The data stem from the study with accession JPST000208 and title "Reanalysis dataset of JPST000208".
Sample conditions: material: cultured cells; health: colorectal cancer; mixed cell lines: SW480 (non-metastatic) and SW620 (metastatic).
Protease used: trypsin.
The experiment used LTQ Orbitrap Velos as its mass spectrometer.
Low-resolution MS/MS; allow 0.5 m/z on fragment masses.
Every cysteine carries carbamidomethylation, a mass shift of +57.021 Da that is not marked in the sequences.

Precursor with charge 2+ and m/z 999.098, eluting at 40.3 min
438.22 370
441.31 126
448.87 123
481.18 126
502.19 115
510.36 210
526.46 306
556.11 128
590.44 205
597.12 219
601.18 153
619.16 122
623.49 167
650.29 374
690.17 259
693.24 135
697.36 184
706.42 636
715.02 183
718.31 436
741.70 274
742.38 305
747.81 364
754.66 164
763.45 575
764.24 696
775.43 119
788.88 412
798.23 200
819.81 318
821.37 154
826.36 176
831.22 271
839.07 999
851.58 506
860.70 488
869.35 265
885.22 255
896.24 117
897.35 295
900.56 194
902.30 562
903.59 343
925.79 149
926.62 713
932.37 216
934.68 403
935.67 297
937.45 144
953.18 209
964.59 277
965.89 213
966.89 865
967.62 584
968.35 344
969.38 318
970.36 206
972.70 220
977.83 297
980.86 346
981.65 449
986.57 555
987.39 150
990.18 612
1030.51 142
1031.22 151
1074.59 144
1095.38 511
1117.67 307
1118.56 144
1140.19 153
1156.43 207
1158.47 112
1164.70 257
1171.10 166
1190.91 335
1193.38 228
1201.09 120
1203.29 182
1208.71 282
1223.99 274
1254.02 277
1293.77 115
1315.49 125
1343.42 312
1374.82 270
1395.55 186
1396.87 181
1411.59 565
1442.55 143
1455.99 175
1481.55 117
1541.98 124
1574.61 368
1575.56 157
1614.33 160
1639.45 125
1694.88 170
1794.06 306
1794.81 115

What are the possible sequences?
  VLKDVYALKKPYGVLYK (confidence 99%)

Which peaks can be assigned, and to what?
* 690.17 = a6
* 718.31 = b6
* 742.38 = y6
* 839.07 = y7
* 885.22 = b8-17
* 902.30 = b8
* 967.62 = y8
* 990.18 = prec-18(2+)
* 1030.51 = b9
* 1095.38 = y9
* 1158.47 = b10
* 1208.71 = y10
* 1442.55 = y12
* 1574.61 = b14
* 1575.56 = b14 isotope

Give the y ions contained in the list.
y6, y7, y8, y9, y10 and y12.